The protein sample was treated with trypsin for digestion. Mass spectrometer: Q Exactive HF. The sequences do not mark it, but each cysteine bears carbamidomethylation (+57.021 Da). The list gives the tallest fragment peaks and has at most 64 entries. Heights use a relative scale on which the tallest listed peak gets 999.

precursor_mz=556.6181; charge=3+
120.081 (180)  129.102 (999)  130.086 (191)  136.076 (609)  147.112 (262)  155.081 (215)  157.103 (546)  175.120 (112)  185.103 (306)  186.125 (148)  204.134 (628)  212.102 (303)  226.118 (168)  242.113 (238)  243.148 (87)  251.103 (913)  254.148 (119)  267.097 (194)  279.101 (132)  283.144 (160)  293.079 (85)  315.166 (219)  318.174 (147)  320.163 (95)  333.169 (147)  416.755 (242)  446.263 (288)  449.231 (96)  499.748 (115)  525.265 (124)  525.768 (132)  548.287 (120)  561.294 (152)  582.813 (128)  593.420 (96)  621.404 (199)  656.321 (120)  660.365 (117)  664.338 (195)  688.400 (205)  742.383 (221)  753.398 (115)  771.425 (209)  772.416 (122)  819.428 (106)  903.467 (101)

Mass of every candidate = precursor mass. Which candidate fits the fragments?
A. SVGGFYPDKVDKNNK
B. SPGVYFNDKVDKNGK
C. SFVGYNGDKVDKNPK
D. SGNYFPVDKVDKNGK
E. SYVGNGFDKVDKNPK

B fits best. Compare the matched b and y ions: 2 for A, 9 for B, 1 for C, 5 for D and 2 for E.

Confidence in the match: high, 99%
Peak assignments: 129.102 [y1-H2O+], 204.134 [y2+], 136.076 [Y immonium], 147.112 [y1+], 242.113 [b3+], 742.383 [y13++], 771.425 [y7-NH3+], 664.338 [y11++], 130.086 [y1-NH3+], 120.081 [F immonium], 561.294 [y5+], 186.125 [y2-H2O+], 318.174 [y3+], 582.813 [y10++], 254.148 [int(PGV)], 660.365 [y6+]